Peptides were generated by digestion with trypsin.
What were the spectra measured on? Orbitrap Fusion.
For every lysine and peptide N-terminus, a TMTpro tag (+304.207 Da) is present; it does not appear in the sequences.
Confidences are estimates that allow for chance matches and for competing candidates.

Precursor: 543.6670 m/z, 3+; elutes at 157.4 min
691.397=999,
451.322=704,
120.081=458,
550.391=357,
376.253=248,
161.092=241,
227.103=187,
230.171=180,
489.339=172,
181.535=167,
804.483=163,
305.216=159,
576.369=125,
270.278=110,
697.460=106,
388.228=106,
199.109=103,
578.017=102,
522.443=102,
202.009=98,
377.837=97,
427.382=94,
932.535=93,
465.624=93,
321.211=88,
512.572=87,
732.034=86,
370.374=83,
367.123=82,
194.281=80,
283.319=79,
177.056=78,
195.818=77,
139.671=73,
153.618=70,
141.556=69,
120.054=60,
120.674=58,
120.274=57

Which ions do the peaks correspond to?
451.32 = y1+, 550.39 = y2+, 697.46 = y3+, 376.25 = b1+, 489.34 = b2+, 576.37 = b3+, 691.40 = b4+, 804.48 = b5+, 932.54 = b6+, 120.08 = imm. F, 305.22 = tag ion

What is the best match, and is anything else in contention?
- ALSDLQFVK [0.99]